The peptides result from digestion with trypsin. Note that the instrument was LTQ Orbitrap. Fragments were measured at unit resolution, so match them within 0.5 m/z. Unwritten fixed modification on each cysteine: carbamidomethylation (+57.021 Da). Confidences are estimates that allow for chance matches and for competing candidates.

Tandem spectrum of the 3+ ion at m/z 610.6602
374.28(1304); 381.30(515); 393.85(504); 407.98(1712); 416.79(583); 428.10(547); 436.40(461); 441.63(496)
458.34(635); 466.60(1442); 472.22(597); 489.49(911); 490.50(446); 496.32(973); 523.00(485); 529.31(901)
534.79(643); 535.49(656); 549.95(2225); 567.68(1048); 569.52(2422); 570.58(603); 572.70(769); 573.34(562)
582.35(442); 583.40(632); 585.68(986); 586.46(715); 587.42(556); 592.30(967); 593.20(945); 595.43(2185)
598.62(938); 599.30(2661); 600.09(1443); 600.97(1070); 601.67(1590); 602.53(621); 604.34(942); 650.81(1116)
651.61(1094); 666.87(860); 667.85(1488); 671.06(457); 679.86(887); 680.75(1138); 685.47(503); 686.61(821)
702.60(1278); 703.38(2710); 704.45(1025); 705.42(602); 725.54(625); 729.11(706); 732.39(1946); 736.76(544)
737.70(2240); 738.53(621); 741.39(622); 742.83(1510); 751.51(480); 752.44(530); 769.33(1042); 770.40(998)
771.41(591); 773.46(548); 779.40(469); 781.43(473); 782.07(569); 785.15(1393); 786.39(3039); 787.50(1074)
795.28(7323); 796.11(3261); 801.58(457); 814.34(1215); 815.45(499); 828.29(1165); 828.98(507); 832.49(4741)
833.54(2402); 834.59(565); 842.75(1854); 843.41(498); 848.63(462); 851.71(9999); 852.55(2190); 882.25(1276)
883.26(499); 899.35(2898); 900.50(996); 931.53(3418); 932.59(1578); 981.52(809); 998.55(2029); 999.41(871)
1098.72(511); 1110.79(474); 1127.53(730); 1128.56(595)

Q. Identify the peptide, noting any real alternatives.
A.
- KLDDQWLVEVDDKVK | confident, 99%

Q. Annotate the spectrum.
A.
mz,ion
374.28,y3
416.79,y7^2
466.60,y8^2
472.22,b4
604.34,y5
679.86,y11^2
703.38,y6
704.45,y6 13C
737.70,y12^2
769.33,b6-NH3
786.39,b6
787.50,b6 13C
795.28,y13^2
832.49,y7
833.54,y7 13C
851.71,y14^2
931.53,y8
932.59,y8 13C
998.55,b8
999.41,b8 13C
1127.53,b9
1128.56,b9 13C

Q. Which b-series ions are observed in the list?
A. b4, b6, b8 and b9.